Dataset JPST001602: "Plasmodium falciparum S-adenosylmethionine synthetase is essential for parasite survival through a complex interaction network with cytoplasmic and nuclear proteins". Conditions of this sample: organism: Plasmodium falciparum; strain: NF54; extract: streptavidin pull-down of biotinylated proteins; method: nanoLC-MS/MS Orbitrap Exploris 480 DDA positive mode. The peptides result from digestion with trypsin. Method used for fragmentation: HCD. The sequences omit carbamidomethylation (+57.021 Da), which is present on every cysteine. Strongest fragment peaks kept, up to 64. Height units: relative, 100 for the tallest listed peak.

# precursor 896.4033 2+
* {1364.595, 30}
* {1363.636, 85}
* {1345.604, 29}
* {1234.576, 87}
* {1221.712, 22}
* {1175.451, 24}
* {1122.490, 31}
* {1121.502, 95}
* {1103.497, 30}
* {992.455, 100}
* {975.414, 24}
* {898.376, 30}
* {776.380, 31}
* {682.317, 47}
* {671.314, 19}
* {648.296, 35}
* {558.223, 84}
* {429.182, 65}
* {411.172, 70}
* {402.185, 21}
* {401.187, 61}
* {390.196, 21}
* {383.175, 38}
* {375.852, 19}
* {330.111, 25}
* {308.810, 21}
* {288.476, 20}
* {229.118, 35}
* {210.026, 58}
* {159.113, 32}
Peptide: [-17.0265]-QMSVELESEKEENEK
Posterior probability: 99%
Mods: cyclisation to pyroglutamate on the N-terminus; Chemical formula: C73H118N18O32S; Mass error: +2.2 ppm; Bond coverage: 8 of 14
Fragment ions:
229.118,VE internal
330.111,b3+
390.196,y3+
401.187,a4+
411.172,b4-H2O+
429.182,b4+
558.223,b5+
648.296,y5+
671.314,b6+
682.317,y11++
776.380,y6+
975.414,y8-NH3+
992.455,y8+
1103.497,y9-H2O+
1121.502,y9+
1234.576,y10+
1345.604,y11-H2O+
1363.636,y11+